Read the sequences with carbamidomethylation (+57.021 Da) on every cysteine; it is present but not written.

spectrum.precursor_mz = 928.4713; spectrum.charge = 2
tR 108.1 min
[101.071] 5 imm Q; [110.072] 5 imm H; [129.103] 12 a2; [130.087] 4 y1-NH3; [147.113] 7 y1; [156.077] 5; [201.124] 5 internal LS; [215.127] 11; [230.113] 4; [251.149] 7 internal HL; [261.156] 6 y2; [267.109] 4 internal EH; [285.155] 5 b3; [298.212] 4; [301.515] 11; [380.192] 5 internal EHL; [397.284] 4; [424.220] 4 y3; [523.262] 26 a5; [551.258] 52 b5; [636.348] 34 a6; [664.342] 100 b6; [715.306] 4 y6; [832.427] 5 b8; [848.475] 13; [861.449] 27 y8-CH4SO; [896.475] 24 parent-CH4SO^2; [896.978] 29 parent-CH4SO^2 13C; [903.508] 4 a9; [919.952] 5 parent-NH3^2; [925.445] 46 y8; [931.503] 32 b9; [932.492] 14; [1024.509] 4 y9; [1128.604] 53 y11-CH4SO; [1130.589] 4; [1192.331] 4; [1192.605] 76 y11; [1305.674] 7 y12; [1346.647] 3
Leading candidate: GVQEHLPAVPLSGM[+15.9949]YNK
ID confidence: 0.99
Competing matches: none in contention
Modified residues: oxidation on M14 | Formula: C82H130N22O25S | Theoretical neutral mass: 1854.9298 Da | Error: -1.0 ppm | Cleavages seen: 9 of 16 | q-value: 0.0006 | Measured neutral mass: 1854.928 Da | Residues the ladder does not order: G1-Q3, E4-H5, P7-A8, P10-L11, S12-M14

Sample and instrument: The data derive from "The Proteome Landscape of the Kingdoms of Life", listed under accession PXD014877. A survey of the proteomes of about 100 taxonomically diverse organisms from all kingdoms of life (bacteria, archaea, protists, fungi, plants, animals), measured with one standardized workflow using a microstructured chromatography column. Eukaryotic digests were split into 8 high-pH reversed-phase fractions, while prokaryotes were measured as single runs. The data are used to compare proteome composition across species and to train peptide property prediction. Experimental condition: organism: Gallus gallus; fraction: high-pH fraction 7. Proteins were digested with trypsin. Peptides were fragmented with HCD and the spectra were recorded on Q Exactive.